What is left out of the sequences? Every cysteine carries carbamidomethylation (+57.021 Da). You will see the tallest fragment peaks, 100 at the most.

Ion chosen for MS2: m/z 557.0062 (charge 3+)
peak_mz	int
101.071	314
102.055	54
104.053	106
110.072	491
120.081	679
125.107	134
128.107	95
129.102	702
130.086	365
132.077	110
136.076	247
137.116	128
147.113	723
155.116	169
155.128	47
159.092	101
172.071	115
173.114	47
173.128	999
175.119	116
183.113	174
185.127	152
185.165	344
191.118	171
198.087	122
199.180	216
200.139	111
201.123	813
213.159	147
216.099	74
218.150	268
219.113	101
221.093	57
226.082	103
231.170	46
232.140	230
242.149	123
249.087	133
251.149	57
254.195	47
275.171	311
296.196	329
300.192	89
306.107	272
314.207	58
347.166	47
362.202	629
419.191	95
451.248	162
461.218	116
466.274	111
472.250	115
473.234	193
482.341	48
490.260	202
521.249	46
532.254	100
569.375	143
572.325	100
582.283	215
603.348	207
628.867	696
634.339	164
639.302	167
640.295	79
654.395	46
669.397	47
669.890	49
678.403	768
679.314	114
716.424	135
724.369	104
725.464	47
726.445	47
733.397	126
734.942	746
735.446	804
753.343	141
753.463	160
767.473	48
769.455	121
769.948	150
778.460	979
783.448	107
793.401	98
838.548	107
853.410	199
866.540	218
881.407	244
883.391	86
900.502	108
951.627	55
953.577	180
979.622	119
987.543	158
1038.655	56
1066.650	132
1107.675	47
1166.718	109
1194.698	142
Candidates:
1. LSLVIRSPSLLQSGAK | near certain, 99%
Theoretical neutral mass: 1667.9934 Da
Bonds covered: 15 of 15
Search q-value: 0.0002
From protein: Myb-binding protein 1A (MYBBP1A, Q9BQG0)
Position in protein: 1302-1317
Protein's organism: Homo sapiens
Order taken from the database: none
Marked peaks: 101.071 Imm-Q, 129.102 y1-H2O+, 130.086 y1-NH3+, 147.113 y1+, 173.128 a2+, 183.113 b2-H2O+, 185.165 internal LV-CO, 198.087 internal QS-H2O, 200.139 y2-H2O+, 201.123 b2+, 213.159 internal LV, 216.099 internal QS, 218.150 y2+, 242.149 internal LQ, 275.171 y3+, 296.196 b3-H2O+, 300.192 internal SLV, 314.207 b3+, 362.202 y4+, 472.250 y5-H2O+, 473.234 y5-NH3+, 482.341 internal LVIR, 490.260 y5+, 572.325 y11++, 603.348 y6+, 628.867 y12++, 669.397 y13-H2O++, 669.890 y13-NH3++, 678.403 y13++, 716.424 y7+, 734.942 y14++, 735.446 y14++ iso1, 769.455 y15-H2O++, 769.948 y15-NH3++, 778.460 y15++, 838.548 a8+, 866.540 b8+, 900.502 y9+, 953.577 b9+, 987.543 y10+, 1066.650 b10+

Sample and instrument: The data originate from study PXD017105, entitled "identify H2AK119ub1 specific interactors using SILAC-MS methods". The biological source of the sample is Homo sapiens. The study seeks nuclear proteins that bind specifically to nucleosomes carrying H2A lysine 119 monoubiquitination. Immobilised unmodified H2A or H2AK119ub1 mononucleosomes were incubated with SILAC light or heavy 293T nuclear extracts, and the pull-downs were combined and analysed in forward and label-swapped reverse experiments, each in duplicate. Proteins were digested with trypsin. Instrument and fragmentation method: Q Exactive, HCD.